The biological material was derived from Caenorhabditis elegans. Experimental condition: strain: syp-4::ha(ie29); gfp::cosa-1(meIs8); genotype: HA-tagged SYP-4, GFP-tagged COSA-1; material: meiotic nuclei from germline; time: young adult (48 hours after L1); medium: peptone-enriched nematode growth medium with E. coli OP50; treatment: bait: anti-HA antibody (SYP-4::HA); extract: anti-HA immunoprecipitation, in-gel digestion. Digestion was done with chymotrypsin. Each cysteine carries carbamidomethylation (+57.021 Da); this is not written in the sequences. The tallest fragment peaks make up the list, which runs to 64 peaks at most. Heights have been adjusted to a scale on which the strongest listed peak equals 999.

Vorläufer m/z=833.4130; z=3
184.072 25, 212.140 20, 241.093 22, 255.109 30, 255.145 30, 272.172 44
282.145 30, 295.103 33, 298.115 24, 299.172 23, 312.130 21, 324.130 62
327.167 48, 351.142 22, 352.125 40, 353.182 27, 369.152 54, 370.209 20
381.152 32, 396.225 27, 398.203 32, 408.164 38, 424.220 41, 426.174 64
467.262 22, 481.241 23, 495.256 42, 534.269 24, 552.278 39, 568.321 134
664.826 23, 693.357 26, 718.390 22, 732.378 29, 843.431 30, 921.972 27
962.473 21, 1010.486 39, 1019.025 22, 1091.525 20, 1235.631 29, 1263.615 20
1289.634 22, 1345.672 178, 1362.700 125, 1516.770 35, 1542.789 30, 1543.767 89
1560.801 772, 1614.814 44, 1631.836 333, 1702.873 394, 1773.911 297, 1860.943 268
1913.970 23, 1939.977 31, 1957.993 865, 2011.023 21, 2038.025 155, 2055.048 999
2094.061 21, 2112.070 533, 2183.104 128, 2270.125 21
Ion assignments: y2 +PR 272.172; y5 +PAQ 568.321; y12 1362.700; y13²⁺ +T 732.378; y14 +P 1560.801; y15 +A 1631.836; y16 +A 1702.873; y17 +A 1773.911; y18 +S 1860.943; y19 +P 1957.993; y20 +P 2055.048; y21 +G 2112.070; y22 +A 2183.104; y23 +S 2270.125; y2-NH3 255.145; y12-NH3 1345.672; y14-H2O 1542.789; y14-NH3 1543.767; y15-NH3 1614.814; y16-NH3²⁺ 843.431; y18-H2O²⁺ 921.972; y19-H2O 1939.977; y20-NH3 2038.025; y20-H2O²⁺ 1019.025; y21-H2O 2094.061; b5-H2O 298.115; b6-H2O 369.152; b7-H2O 426.174; int PPS 282.145; int PSAA 327.167; int PPSA 353.182; int PSAAA 398.203; int PPSAA 424.220; int PPSAAA 495.256
Hits:
- GGGGSAGPPSAAAPTPGNQNQRPAQPR - 0.99
Mods: none; Molecular formula: C102H164N38O36; Theoretical neutral mass: 2497.2170 Da; Precursor mass error: +0.1 ppm; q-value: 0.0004; Source protein: Eukaryotic translation initiation factor 2A (eif-2A, Q19052); Observed mass: 2497.217 Da; Termini: one end was not made by the enzyme; Stretches of unproven order: P16-R22, P23-Q25, P26-R27